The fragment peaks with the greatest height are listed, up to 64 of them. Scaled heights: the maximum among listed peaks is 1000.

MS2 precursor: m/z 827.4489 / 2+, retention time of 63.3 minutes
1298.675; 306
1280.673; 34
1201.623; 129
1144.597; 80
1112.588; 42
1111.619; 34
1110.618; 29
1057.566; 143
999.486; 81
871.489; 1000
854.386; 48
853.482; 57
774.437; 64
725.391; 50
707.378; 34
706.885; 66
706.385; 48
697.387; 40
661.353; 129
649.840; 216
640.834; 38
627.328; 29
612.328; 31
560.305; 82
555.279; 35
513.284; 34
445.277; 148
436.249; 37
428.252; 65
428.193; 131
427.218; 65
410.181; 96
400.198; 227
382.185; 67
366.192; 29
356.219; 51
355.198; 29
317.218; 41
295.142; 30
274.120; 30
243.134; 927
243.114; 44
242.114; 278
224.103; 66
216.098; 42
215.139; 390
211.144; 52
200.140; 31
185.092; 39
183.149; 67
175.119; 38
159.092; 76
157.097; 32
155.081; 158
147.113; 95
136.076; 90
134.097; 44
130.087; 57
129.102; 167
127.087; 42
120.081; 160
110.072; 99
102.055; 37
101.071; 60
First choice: IELPGSWPLTDQGLK [0.99]
Elemental formula: C76H120N18O23
Monoisotopic mass: 1652.8774 Da
Error: +3.5 ppm
From protein: Molybdenum cofactor sulfurase (mal, Q9VRA2)
Location: 529-543
Taxon: Drosophila melanogaster
Residues whose order the peaks leave open: I1-E2, G13-L14
Annotation:
y1 147.113
y3 317.218
y4 445.277
y5 560.305
y6 661.353
y7 774.437
y8 871.489
y8++ 436.249
y9 1057.566
y10 1144.597
y11 1201.623
y12 1298.675
y12++ 649.840
y13++ 706.385
b2 243.134
b3 356.219
y1-H2O 129.102
y1-NH3 130.087
y4-NH3 428.252
y8-H2O 853.482
y12-H2O 1280.673
y12-H2O++ 640.834
a2 215.139
internal PG-CO 127.087
internal PG 155.081
internal LP-CO 183.149
internal LP 211.144
internal PGS-H2O 224.103
internal PGS 242.114
internal SW 274.120
internal LPGS 355.198
internal PLTD 427.218
internal PGSW 428.193
internal PLTDQ 555.279
imm. Q 101.071
imm. E 102.055
imm. W 159.092
y13++ M+1 706.885

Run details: Organism of origin: Drosophila melanogaster. Recorded for this sample: strain: w1118; material: ovary; genotype: wild type (control); time: 3-5 days old; treatment: Nxf3 immunoprecipitation; extract: anti-Nxf3 immunoprecipitate, on-bead trypsin digest. The peptides result from digestion with trypsin. The fragmentation method was HCD, and the measurements were made on Q Exactive HF.